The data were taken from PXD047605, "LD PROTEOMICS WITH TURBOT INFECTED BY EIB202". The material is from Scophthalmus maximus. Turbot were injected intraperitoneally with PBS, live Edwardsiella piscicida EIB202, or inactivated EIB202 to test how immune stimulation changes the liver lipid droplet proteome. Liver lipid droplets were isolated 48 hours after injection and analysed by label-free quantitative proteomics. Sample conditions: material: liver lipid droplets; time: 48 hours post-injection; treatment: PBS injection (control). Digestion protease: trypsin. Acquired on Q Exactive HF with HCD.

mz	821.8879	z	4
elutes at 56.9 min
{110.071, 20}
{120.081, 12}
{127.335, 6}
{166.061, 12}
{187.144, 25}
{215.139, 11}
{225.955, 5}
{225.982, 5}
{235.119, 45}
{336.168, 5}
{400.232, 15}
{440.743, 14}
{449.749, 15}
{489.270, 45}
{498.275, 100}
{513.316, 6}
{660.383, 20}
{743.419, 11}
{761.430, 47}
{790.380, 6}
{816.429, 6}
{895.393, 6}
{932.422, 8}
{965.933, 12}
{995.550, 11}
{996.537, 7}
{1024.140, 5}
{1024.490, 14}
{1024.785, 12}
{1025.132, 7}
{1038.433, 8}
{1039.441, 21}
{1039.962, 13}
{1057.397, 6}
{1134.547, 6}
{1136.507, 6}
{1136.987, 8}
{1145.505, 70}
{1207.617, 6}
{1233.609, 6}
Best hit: TLFQLC(cam)HYAVSNDEDHFPDPHTFIPQR, strong, 90%
Intensity explained: 83%
Backbone bonds with an ion: 12 of 26
Fragment matches: 400.232 is y3+, 513.316 is y4+, 660.383 is y5+, 761.430 is y6+, 449.749 is y7++, 995.550 is y8+, 498.275 is y8++, 1207.617 is y10+, 932.422 is y23+++, 1024.140 is y25+++, 215.139 is b2+, 1134.547 is b9+, 1233.609 is b10+, 965.933 is b16++, 1039.441 is b17++, 1145.505 is b19++, 743.419 is y6-H2O+, 440.743 is y7-H2O++, 489.270 is y8-H2O++, 1136.507 is b19-H2O++, 1136.987 is b19-NH3++, 187.144 is a2+, 235.119 is internal-PH, 336.168 is internal-PHT, 110.071 is imm H, 120.081 is imm F